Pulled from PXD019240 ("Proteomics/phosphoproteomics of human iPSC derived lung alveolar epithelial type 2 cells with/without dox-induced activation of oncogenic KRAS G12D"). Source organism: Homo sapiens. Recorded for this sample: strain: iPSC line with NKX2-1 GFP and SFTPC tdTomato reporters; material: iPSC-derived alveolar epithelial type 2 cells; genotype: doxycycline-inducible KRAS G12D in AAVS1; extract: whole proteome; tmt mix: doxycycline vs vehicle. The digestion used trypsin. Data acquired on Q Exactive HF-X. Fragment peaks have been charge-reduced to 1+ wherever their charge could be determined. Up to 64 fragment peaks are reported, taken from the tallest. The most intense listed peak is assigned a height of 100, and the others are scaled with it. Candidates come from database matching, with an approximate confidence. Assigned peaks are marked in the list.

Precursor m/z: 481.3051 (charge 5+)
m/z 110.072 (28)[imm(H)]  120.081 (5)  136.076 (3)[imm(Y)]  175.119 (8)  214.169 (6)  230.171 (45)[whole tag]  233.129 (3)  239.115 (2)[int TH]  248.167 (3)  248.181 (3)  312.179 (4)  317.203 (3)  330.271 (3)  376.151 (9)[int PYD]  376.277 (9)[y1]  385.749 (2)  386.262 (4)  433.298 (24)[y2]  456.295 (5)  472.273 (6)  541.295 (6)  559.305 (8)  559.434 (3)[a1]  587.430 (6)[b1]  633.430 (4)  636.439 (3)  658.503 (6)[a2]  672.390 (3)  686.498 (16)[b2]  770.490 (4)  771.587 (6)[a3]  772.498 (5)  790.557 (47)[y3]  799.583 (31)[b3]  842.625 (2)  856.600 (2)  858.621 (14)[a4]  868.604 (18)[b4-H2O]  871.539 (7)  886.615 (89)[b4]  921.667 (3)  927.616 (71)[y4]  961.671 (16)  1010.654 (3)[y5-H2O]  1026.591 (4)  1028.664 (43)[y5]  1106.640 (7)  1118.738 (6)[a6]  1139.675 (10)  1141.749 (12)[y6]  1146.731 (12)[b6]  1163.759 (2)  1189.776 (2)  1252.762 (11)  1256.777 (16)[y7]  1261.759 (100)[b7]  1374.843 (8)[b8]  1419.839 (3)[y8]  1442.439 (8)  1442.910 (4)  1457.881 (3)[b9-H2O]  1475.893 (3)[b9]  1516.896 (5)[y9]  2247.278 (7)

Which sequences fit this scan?
[+229.1629]-K[+229.1629]VLSPYDLTHK[+229.1629]GK[+229.1629]
Certainty: confident, 99%

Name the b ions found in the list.
b1, b2, b3, b4, b6, b7, b8 and b9.